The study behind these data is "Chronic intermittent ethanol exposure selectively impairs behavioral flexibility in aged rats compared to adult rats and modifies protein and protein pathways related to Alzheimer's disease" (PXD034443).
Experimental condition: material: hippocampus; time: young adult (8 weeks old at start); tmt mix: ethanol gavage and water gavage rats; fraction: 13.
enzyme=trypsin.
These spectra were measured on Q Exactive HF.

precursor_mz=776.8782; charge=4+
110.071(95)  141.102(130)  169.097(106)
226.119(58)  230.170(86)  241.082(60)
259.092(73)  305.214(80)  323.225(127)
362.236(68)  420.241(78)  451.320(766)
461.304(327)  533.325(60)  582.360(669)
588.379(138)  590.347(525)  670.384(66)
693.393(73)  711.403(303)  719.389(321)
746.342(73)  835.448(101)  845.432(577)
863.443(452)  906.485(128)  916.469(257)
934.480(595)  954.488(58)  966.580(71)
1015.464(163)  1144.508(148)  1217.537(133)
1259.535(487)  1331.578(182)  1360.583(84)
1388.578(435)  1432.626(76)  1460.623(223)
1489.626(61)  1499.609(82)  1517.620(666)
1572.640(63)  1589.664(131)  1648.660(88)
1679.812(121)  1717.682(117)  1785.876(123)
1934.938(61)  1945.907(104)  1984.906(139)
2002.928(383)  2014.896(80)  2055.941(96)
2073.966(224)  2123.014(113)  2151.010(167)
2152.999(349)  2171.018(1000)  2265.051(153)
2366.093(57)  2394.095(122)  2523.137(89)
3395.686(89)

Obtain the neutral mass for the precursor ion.
Evaluating 4 × (m/z − 1.00728) gives 3103.484 Da.

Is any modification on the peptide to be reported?
Yes. Present: a TMTpro tag on the N-terminus, carbamidomethylation on C11 and a TMTpro tag on K24.

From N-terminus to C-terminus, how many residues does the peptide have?
It contains 24 residues.

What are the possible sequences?
[+304.2071]-GVEEGSAPAGC[+57.0215]GFRPASSENEEMK[+304.2071]
Assignment confidence: very high

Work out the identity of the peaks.
y1 = 451.320, y2 = 582.360, y3 = 711.403, y5 = 954.488, y13 = 1785.876, y14 = 1945.907, y15 = 2002.928, y16 = 2073.966, y17 = 2171.018, b1 = 362.236, b2 = 461.304, b3 = 590.347, b4 = 719.389, b6 = 863.443, b7 = 934.480, b14 = 1679.812, b17 = 1934.938, b19 = 2151.010, b20 = 2265.051, b21 = 2394.095, b22 = 2523.137, y3-H2O = 693.393, y15-H2O = 1984.906, y16-H2O = 2055.941, y17-H2O = 2152.999, b6-H2O = 845.432, b7-H2O = 916.469, a6 = 835.448, a7 = 906.485, a19 = 2123.014, a21 = 2366.093, internal-AP-CO = 141.102, internal-AP = 169.097, internal-PAG = 226.119, internal-EE-H2O = 241.082, internal-EE = 259.092, tag ion = 305.214

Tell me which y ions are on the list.
y1, y2, y3, y5, y13, y14, y15, y16 and y17.